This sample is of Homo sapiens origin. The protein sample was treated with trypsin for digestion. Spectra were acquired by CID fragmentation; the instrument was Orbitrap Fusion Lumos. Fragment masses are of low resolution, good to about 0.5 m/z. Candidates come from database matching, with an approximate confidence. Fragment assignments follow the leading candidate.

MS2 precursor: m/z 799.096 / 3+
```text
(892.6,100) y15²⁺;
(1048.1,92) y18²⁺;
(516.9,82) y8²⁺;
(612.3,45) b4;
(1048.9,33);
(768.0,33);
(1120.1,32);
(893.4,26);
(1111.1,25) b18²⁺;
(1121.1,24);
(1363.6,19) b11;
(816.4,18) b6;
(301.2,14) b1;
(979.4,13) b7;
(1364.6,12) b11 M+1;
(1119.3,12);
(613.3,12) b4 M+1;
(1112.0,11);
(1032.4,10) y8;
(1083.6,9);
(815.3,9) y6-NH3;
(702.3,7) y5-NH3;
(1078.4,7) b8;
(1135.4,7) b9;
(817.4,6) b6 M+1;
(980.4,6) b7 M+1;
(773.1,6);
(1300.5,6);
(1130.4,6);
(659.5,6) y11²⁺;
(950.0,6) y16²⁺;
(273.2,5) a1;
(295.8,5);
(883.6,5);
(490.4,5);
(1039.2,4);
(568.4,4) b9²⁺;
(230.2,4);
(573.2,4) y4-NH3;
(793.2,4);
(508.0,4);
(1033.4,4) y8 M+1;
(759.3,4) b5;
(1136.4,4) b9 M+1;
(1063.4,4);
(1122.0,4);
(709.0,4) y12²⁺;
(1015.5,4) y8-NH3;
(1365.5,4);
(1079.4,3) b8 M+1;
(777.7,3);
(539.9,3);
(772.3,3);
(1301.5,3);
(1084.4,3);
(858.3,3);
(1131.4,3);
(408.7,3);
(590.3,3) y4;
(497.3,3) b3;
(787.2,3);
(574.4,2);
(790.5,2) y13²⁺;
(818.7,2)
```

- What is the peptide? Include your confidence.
  (tmt)-APVDFGYVGIDSILEQMRR 0.99